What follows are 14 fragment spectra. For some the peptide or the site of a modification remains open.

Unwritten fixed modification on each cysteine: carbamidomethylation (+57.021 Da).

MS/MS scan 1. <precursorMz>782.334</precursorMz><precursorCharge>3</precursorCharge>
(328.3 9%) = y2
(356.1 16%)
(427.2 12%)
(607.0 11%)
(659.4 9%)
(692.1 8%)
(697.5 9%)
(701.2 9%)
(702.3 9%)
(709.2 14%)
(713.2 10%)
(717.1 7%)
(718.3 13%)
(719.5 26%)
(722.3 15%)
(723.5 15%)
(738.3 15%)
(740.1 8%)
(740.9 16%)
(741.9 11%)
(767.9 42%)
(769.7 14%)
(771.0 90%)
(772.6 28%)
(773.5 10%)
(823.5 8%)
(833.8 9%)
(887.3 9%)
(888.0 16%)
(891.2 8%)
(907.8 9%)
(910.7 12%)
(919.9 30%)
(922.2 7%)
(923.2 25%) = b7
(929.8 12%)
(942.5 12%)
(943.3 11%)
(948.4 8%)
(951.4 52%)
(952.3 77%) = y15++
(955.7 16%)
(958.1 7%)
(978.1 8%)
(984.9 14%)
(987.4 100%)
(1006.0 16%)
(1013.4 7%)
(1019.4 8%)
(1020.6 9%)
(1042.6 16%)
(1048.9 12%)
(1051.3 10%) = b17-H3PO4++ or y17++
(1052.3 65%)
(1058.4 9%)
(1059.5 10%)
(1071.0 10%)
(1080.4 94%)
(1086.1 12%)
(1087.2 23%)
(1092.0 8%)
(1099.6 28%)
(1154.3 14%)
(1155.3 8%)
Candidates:
- Y[Phospho]VVKES[Phospho]GTS[Phospho]VAHHLLRT[Phospho]K, tentative, 40%
- Y[Phospho]VVKES[Phospho]GT[Phospho]S[Phospho]VAHHLLRTK, speculative, 30%
- Y[Phospho]VVKES[Phospho]GT[Phospho]SVAHHLLRT[Phospho]K, speculative, 20%
The doubt is over which residue is modified.

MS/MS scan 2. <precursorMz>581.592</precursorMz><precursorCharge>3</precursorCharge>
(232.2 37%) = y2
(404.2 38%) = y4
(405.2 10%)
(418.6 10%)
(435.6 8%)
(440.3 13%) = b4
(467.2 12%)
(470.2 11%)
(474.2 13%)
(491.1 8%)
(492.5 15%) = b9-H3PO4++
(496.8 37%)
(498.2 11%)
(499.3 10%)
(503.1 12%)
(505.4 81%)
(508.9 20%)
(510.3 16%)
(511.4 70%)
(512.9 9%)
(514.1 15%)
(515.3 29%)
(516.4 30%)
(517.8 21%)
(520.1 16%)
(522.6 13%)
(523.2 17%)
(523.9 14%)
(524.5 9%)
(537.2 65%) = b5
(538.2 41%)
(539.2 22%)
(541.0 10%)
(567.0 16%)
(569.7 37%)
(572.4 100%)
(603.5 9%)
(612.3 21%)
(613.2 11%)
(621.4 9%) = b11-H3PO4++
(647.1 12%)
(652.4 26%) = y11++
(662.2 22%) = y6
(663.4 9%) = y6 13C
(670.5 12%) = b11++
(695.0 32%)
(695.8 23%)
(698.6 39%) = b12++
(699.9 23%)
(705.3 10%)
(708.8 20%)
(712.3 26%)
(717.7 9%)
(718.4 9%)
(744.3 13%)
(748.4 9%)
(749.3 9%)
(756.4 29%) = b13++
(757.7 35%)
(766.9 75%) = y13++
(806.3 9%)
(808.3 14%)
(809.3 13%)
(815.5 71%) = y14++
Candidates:
- LPTKPET[Phospho]SFEEGDGR, tentative, 45%
- LPTKPETS[Phospho]FEEGDGR, speculative, 35%
- LPT[Phospho]KPETSFEEGDGR, speculative, 15%
The doubt is over which residue is modified.
Protein match: Liprin-beta-1 (Ppfibp1, Q8C8U0)

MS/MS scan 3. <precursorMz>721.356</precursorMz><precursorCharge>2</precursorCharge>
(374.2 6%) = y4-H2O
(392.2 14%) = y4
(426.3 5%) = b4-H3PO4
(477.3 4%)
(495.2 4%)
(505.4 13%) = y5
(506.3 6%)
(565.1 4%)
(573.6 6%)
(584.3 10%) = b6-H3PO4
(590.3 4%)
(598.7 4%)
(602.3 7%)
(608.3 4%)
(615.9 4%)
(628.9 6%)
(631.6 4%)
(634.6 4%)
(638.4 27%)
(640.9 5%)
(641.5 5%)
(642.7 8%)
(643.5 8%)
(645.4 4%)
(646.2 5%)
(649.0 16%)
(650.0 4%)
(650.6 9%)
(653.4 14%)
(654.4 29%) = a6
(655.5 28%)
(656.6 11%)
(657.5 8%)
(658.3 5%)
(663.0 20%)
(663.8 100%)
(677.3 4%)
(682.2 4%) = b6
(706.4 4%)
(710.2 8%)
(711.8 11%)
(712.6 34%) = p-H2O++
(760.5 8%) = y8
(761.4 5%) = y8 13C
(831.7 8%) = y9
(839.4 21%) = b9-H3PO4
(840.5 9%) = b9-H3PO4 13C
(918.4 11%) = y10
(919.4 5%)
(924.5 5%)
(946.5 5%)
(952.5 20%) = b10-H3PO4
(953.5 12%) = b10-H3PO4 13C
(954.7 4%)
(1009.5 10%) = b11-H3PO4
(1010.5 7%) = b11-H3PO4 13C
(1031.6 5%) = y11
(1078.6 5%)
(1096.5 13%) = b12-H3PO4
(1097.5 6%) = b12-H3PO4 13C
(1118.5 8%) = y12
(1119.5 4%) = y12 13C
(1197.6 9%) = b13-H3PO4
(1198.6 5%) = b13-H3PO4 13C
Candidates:
- S[Phospho]RSLSASPALGSTK, tentative, 55%
- SRS[Phospho]LSASPALGSTK, speculative, 35%
- SRSLSAS[Phospho]PALGSTK, speculative, 5%
The doubt is over which residue is modified.
Protein match: NAD kinase (Nadk, P58058)

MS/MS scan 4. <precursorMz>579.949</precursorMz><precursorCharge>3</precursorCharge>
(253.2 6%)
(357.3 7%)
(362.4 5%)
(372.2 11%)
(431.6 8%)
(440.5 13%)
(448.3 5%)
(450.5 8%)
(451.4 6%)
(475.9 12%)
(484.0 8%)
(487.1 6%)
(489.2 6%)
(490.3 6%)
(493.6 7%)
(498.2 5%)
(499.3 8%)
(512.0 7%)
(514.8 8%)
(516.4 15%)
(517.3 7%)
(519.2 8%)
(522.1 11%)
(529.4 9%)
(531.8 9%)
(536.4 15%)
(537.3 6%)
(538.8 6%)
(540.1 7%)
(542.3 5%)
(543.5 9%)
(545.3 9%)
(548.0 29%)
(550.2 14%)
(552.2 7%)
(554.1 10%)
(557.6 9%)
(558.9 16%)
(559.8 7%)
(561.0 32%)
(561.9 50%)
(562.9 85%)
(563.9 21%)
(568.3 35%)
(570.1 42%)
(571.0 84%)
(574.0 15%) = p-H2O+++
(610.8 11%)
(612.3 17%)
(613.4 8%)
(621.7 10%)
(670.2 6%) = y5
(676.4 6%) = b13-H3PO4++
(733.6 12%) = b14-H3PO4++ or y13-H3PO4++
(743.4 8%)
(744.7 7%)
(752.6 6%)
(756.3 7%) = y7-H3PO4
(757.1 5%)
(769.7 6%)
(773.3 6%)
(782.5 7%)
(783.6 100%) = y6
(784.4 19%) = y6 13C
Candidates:
- SSPNQVRDALIT[Phospho]SNR, fair, 65%
- SSPNQVRDALITS[Phospho]NR, speculative, 30%
The doubt is over which residue is modified.

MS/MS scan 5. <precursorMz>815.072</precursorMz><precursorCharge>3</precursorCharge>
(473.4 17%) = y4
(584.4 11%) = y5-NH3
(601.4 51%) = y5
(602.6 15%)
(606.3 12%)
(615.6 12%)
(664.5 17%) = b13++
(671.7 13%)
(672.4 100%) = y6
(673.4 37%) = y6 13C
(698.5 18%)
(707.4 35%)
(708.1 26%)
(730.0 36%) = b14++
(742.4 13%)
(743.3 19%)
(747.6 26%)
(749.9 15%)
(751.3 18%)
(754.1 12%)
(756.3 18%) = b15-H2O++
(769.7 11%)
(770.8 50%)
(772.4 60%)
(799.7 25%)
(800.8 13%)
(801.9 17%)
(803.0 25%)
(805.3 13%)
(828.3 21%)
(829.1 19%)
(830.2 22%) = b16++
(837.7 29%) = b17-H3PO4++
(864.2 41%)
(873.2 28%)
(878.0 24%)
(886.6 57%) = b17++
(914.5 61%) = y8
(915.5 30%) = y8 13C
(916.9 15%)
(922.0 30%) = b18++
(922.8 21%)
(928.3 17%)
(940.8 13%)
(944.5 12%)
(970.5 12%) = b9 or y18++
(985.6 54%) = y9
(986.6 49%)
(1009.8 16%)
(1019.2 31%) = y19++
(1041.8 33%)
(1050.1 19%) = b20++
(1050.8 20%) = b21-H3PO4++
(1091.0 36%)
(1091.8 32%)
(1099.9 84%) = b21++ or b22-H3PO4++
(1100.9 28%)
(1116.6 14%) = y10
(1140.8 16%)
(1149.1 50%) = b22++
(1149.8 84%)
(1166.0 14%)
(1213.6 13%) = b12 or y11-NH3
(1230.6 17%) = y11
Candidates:
- VHGLPTTS[Phospho]PSGVNMAELAQQVVK, tentative, 50%
- VHGLPTTSPS[Phospho]GVNMAELAQQVVK, speculative, 20%
- VHGLPT[Phospho]TSPSGVNMAELAQQVVK, speculative, 10%
- VHGLPTT[Phospho]SPSGVNMAELAQQVVK, speculative, 10%
The doubt is over which residue is modified.
Protein match: Transcription factor EB (Tfeb, Q9R210)

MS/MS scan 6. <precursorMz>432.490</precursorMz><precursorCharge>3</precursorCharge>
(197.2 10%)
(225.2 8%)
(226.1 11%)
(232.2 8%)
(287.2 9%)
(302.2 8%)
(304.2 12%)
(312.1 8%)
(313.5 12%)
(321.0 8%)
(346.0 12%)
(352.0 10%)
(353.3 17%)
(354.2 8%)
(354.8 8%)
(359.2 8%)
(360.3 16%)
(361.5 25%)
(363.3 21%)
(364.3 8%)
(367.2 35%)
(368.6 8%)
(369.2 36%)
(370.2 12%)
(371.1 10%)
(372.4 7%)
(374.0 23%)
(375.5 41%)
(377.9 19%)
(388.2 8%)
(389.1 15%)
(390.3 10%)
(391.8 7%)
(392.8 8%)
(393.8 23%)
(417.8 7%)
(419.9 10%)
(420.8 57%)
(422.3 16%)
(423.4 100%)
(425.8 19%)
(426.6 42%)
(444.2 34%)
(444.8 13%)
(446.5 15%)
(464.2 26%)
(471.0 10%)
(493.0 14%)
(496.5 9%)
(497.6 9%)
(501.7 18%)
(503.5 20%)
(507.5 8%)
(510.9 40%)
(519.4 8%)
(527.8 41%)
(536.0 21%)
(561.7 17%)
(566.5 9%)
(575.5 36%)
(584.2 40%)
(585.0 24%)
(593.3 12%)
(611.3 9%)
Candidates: no reliable match

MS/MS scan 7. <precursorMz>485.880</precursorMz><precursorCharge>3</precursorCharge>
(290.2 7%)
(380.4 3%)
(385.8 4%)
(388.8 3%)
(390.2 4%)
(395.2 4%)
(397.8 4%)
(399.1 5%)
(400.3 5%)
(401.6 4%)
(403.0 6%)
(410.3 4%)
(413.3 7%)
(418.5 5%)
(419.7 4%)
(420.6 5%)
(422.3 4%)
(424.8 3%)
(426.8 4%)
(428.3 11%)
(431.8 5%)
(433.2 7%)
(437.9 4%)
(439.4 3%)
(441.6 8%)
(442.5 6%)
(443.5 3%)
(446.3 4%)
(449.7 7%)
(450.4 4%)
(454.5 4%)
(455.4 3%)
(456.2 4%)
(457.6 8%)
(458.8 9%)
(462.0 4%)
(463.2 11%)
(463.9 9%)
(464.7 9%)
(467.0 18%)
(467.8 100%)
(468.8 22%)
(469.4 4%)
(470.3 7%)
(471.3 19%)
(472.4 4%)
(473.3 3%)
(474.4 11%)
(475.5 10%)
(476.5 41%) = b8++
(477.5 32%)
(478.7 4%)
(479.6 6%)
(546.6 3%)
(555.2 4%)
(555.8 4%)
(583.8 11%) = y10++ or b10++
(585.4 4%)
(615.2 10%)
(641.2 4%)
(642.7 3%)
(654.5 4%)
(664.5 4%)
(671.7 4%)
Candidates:
- ECKS[Phospho]VAVPTNDR, speculative, 30%
- ECKSVAVPT[Phospho]NDR, speculative, 25%
The doubt is over which residue is modified.

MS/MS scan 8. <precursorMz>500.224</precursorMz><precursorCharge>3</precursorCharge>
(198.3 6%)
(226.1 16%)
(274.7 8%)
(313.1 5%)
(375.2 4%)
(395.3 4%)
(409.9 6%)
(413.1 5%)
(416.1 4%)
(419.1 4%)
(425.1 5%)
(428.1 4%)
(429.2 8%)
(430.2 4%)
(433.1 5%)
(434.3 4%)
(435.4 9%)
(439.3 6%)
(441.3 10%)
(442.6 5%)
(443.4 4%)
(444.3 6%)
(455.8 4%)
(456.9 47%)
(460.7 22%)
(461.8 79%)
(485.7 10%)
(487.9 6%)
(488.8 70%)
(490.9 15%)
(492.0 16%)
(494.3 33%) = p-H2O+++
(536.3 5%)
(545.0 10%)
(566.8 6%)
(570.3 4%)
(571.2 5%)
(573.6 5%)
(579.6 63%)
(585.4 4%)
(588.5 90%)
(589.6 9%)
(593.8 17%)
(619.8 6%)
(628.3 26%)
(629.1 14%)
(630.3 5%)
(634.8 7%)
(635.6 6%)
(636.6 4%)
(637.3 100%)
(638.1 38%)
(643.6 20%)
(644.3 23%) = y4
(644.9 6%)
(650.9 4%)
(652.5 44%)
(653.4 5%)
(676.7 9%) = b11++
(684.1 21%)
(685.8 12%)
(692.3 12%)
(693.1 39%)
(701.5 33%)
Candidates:
- VKSQAEVLS[Phospho]YS[Phospho]K, tentative, 40%
- VKS[Phospho]QAEVLS[Phospho]YSK, tentative, 40%
- VKS[Phospho]QAEVLSYS[Phospho]K, speculative, 10%
The doubt is over which residue is modified.

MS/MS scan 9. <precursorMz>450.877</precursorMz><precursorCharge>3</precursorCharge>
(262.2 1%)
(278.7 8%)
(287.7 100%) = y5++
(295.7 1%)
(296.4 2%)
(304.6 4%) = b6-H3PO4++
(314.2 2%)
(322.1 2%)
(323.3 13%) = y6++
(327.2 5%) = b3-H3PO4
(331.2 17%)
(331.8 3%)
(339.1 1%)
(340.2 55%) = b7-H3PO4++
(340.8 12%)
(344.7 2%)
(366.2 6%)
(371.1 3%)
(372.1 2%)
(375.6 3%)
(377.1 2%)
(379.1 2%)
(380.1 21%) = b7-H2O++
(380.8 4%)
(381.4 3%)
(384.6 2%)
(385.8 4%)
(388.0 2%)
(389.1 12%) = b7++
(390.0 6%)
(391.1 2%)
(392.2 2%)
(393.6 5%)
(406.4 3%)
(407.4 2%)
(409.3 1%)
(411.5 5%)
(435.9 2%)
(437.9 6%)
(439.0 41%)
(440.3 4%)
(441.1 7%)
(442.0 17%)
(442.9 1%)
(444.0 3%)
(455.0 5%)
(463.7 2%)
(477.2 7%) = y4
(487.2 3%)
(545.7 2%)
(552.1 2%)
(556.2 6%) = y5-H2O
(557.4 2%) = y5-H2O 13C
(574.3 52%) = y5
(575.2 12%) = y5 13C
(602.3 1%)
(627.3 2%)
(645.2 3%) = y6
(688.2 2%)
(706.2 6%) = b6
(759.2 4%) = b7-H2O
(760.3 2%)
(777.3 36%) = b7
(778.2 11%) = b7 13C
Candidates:
- SRT[Phospho]PPSAPSQSR, fair, 65%
- S[Phospho]RTPPSAPSQSR, speculative, 30%
The doubt is over which residue is modified.
Protein match: Serine/arginine repetitive matrix protein 2 (Srrm2, Q8BTI8)

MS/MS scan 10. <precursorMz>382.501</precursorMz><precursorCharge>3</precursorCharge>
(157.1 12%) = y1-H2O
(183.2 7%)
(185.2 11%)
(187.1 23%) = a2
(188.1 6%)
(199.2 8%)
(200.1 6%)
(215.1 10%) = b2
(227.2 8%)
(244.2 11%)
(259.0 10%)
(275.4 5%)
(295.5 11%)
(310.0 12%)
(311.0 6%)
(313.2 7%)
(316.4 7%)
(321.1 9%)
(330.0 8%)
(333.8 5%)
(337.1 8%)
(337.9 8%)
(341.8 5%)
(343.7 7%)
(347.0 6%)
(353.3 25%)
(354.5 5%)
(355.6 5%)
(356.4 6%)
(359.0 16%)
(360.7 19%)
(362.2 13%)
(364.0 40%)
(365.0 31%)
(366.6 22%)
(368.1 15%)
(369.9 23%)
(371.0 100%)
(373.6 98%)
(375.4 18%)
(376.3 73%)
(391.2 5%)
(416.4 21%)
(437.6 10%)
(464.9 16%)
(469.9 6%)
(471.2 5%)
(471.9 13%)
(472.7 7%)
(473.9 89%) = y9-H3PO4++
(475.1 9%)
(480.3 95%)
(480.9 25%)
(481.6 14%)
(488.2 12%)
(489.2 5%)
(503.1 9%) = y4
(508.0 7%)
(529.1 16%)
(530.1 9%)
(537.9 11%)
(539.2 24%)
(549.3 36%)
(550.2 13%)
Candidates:
- TLS[Phospho]SSSNDVR, speculative, 35%
- TLSS[Phospho]SSNDVR, speculative, 30%
- TLSSS[Phospho]SNDVR, speculative, 20%
The doubt is over which residue is modified.

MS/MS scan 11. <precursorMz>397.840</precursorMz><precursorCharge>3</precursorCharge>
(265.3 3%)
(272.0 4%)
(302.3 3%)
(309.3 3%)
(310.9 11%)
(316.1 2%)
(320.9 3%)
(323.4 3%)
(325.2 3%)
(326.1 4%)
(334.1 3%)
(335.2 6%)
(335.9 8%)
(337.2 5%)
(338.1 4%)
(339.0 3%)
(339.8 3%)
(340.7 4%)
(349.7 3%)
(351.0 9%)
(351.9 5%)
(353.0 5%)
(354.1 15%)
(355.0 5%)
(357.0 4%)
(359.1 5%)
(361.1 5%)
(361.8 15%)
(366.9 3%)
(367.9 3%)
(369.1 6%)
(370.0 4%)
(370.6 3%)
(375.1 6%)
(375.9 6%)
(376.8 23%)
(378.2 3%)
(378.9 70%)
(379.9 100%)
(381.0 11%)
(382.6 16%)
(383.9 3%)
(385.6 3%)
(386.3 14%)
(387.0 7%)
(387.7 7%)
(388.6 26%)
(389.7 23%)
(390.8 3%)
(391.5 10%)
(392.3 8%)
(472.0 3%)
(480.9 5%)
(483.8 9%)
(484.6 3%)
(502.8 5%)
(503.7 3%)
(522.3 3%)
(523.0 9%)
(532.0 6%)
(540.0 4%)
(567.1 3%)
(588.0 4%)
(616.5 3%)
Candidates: no peptide assigned

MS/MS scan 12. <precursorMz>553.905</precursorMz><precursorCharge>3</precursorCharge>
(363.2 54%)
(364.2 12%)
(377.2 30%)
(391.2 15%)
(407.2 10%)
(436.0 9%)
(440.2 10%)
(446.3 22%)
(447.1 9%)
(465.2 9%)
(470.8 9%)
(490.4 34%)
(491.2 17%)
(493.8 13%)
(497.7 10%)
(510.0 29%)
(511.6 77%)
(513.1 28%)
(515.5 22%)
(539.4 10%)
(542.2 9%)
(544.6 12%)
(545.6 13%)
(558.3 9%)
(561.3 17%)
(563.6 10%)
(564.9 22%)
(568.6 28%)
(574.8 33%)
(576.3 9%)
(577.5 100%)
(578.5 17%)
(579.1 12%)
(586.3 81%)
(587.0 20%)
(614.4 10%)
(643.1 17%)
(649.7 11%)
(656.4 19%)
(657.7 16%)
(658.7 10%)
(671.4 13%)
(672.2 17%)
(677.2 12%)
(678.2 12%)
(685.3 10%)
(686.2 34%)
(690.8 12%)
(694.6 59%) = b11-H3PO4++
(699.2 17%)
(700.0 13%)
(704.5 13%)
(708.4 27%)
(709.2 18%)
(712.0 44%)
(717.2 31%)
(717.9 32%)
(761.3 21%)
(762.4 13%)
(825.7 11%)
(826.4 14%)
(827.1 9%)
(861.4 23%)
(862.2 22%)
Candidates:
- EYLQIRPS[Phospho]HNS[Phospho]R, speculative, 30%
- EY[Phospho]LQIRPS[Phospho]HNSR, speculative, 25%
- EY[Phospho]LQIRPSHNS[Phospho]R, speculative, 5%
The doubt is over which residue is modified.

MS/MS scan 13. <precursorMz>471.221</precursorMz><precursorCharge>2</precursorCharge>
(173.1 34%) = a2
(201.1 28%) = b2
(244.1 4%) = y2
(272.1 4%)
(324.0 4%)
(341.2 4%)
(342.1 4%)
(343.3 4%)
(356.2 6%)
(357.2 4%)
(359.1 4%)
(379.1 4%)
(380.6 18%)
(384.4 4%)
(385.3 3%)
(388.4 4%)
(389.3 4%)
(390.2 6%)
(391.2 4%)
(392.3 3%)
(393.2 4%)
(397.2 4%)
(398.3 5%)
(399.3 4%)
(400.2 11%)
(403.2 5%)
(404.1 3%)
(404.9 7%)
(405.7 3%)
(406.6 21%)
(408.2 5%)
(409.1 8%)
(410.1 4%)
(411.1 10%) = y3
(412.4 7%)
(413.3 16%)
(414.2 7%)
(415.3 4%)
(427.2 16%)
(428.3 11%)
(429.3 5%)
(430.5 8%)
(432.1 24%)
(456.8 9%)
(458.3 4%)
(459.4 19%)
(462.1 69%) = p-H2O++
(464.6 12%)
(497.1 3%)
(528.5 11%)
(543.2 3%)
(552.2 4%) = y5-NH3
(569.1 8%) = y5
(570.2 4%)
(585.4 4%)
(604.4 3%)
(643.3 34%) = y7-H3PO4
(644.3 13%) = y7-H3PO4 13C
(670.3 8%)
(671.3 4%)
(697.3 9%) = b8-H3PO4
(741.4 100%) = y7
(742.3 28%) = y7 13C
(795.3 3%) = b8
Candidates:
- LSTASAS[Phospho]PK, good, 85%
- EATST[Phospho]KPK, speculative, 5%
Modifications: phosphorylation on S7

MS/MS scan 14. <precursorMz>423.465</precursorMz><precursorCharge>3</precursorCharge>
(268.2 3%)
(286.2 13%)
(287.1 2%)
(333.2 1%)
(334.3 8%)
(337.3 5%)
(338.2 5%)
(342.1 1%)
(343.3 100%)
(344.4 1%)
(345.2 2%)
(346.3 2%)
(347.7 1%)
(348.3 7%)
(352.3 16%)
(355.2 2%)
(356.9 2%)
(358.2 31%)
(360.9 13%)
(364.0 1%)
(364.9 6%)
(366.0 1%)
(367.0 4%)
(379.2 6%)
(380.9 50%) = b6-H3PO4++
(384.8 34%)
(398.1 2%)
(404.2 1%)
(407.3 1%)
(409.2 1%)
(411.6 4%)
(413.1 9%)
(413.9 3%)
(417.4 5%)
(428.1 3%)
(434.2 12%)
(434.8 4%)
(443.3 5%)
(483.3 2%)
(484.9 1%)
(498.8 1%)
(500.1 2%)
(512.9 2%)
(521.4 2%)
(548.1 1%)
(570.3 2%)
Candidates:
- T[Phospho]S[Phospho]RTT[Phospho]AS[Phospho]PK, speculative, 25%
- T[Phospho]S[Phospho]RT[Phospho]TAS[Phospho]PK, speculative, 20%
- TS[Phospho]RT[Phospho]T[Phospho]AS[Phospho]PK, speculative, 10%
- T[Phospho]SRT[Phospho]T[Phospho]AS[Phospho]PK, speculative, 10%
The doubt is over which residue is modified.

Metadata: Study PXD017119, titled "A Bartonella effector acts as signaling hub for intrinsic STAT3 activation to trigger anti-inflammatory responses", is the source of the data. This one is from Mus musculus. Reduction/alkylation, Lys-C and trypsin digestion, C18 desalting, TiO2 phosphopeptide enrichment, LC-MS/MS on LTQ Orbitrap Elite. Spectra were acquired on LTQ Orbitrap Elite. Fragment tolerance: 0.5 m/z.